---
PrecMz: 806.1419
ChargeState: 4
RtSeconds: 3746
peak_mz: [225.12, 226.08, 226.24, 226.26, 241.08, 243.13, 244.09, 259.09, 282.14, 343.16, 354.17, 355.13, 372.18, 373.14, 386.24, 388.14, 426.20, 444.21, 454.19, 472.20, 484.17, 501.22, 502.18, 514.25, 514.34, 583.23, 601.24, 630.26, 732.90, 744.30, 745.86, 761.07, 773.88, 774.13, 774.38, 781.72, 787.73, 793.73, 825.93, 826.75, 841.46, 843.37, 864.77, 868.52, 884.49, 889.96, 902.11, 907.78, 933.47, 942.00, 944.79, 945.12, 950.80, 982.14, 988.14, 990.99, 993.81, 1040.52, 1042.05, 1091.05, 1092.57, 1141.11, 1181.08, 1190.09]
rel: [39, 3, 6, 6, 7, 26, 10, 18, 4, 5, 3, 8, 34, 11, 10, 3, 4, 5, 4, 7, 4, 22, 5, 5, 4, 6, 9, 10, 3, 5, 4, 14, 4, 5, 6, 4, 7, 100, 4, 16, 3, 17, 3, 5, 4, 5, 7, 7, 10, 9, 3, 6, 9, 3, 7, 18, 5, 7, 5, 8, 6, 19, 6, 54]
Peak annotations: 793.73 (y23³⁺) | 1190.09 (y23²⁺) | 225.12 (b2-H2O) | 372.18 (b3) | 243.13 (b2) | 501.22 (b4) | 1141.11 (y23-H3PO4²⁺) | 990.99 (y19²⁺) | 259.09 (int EE) | 843.37 (b7) | 826.75 (y24³⁺) | 373.14 (int EEN) | 933.47 (y18²⁺) | 386.24 (y4) | 630.26 (b5) | 244.09 (int EN) | 942.00 (y19-H3PO4²⁺) | 950.80 (y27³⁺) | 1091.05 (y21²⁺) | 355.13 (int EEN-H2O) | 472.20 (int EENV) | 907.78 (y26³⁺) | 1040.52 (y20²⁺) | 241.08 (int EE-H2O) | 1181.08 (y23-H2O²⁺) | 1092.57 (y22-H3PO4²⁺) | 774.38 (y29⁴⁺ M+2) | 514.25 (int PTTVD) | 744.30 (b6) | 774.13 (y29⁴⁺ M+1) | 868.52 (y8) | 1042.05 (y21-H3PO4²⁺) | 889.96 (y17²⁺) | 502.18 (int EEEN) | 993.81 (y28³⁺) | 343.16 (int ENV) | 773.88 (y29⁴⁺) | 825.93 (y15²⁺) | 514.34 (y5) | 884.49 (y18-H3PO4²⁺) | 388.14 (int EEE) | 226.08 (int EN-H2O) | 732.90 (y13²⁺) | 354.17 (b3-H2O) | 864.77 (y25³⁺)
Ranked matches:
1. (ac)-SIEEENVPTTVDSGAADTTVKS(ph)PEKKPAAK (0.80)
2. (ac)-SIEEENVPTTVDSGAADT(ph)TVKSPEKKPAAK (0.10)
3. (ac)-SIEEENVPTTVDSGAADTT(ph)VKSPEKKPAAK (0.10)
Localization is not certain.
Precursor neutral mass: 3220.538 Da

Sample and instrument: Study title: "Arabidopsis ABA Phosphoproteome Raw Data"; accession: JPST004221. Derived from Arabidopsis thaliana. Sample conditions: strain: Col-0; genotype: wild type; material: root; treatment: abscisic acid (ABA); dose: 50 µM; time: 0 min; extract: phosphopeptide enrichment (HAMMOC). Enzyme used for proteolysis: trypsin. Run on Q Exactive, fragmented with HCD.